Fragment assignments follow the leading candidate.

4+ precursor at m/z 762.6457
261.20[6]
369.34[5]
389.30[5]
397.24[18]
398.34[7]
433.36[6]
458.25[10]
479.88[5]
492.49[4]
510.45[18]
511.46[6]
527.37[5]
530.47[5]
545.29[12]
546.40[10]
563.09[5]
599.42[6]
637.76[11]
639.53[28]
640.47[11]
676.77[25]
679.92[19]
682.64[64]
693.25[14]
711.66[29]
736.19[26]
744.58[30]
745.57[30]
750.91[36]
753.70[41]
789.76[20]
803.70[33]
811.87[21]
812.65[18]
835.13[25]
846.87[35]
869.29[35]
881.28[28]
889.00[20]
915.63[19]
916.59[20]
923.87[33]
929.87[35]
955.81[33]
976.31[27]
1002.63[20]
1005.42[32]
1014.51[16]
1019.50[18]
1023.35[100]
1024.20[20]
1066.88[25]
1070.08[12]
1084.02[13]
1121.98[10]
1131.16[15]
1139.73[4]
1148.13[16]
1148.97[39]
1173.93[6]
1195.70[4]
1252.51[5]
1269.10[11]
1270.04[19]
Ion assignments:
mz,ion
750.91,b(12)^2+
846.87,y(21)^3+ or b(21)^3+
803.70,y(20)^3+
1148.13,y(19)^2+
1269.10,b(21)^2+ or y(21)^2+
527.37,y(9)^2+
Peptide call: SYMEEIPELIR[Label:13C(6)15N(4)]ETQK[Label:13C(6)15N(2)]ELPGQFQDLK[Label:13C(6)15N(2)]
ID confidence: doubtful, 35%
Alternatives: other (leaning, 65%)
Observed mass: 3046.554 Da

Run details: Organism(s): Staphylococcus aureus subsp. aureus str. Newman. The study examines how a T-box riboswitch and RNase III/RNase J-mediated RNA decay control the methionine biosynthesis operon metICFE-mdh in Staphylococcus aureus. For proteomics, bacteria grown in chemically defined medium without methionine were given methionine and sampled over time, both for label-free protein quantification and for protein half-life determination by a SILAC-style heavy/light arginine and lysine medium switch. The proteins underwent trypsin digestion. Fragment m/z values are accurate only to about 0.5.